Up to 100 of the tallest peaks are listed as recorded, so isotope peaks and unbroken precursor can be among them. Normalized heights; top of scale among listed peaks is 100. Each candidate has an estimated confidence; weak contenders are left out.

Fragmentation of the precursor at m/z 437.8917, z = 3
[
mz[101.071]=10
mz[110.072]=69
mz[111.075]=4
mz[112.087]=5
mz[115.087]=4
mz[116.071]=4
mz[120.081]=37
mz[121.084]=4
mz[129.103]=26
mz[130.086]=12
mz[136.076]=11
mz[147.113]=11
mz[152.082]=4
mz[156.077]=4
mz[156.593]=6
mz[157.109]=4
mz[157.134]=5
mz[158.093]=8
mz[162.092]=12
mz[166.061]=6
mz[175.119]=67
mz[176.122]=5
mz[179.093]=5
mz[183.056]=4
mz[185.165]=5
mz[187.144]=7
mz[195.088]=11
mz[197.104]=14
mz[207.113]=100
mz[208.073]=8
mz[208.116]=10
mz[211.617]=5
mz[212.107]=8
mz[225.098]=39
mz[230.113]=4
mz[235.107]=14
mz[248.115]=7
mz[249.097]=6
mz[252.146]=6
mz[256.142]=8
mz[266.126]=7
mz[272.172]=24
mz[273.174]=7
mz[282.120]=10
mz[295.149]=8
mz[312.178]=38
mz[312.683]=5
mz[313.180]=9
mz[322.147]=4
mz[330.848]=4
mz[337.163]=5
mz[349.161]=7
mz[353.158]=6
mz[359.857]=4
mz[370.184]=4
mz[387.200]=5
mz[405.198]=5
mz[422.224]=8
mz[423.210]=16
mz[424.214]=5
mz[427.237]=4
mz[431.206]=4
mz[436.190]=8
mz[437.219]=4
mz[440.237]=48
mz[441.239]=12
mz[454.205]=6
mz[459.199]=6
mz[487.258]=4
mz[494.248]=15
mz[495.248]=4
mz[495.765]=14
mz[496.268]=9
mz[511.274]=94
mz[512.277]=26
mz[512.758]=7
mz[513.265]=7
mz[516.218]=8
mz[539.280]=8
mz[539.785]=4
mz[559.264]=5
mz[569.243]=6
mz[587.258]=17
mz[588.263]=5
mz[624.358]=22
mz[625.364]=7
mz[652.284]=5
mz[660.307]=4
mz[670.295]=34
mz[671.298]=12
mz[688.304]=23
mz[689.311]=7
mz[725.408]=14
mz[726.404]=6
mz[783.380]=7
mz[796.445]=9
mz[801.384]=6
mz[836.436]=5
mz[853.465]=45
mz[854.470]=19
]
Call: SFSHGATLAQHR
Est. probability: 99%
Precursor mass error: +4.0 ppm | Intensity explained: 80% | Backbone bonds with an ion: 10 of 11 | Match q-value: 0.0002 | Protein: Zinc finger protein 358 (ZNF358, Q9NW07) | Measured neutral mass: 1310.653 Da | Residues whose order the peaks leave open: S1-F2
Labelled peaks: {"101.071": "imm(Q)", "110.072": "imm(H)", "111.075": "imm(H) iso1", "112.087": "imm(R-NH3)", "120.081": "imm(F)", "121.084": "imm(F) iso1", "156.593": "y2++", "157.109": "y1-H2O", "158.093": "y1-NH3", "175.119": "y1", "176.122": "y1 iso1", "195.088": "internal HG", "197.104": "internal SH-CO", "207.113": "a2", "208.116": "a2 iso1", "212.107": "y3-NH3++", "225.098": "internal SH", "230.113": "internal GAT", "235.107": "b2", "256.142": "y4++", "266.126": "internal QH", "282.120": "internal SHG", "295.149": "y2-NH3", "312.178": "y2", "313.180": "y2 iso1", "330.848": "y9+++", "337.163": "internal AQH", "353.158": "internal SHGA", "359.857": "y10+++", "422.224": "y3-H2O", "423.210": "y3-NH3", "424.214": "y3-NH3 iso1", "427.237": "y8++", "431.206": "a4", "440.237": "y3", "441.239": "y3 iso1", "459.199": "b4", "494.248": "y4-NH3", "495.248": "y4-NH3 iso1", "495.765": "y9++", "496.268": "y9++ iso1", "511.274": "y4", "512.277": "y4 iso1", "516.218": "b5", "539.280": "y10++", "539.785": "y10++ iso1", "559.264": "a6", "569.243": "b6-H2O", "587.258": "b6", "588.263": "b6 iso1", "624.358": "y5", "625.364": "y5 iso1", "660.307": "a7", "670.295": "b7-H2O", "671.298": "b7-H2O iso1", "688.304": "b7", "689.311": "b7 iso1", "725.408": "y6", "783.380": "b8-H2O", "796.445": "y7", "801.384": "b8", "836.436": "y8-NH3", "853.465": "y8", "854.470": "y8 iso1"}

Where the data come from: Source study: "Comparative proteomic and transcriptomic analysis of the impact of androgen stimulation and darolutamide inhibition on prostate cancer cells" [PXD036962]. Sample origin: Homo sapiens. The proteins were cleaved with trypsin. Measured on Q Exactive Plus (HCD).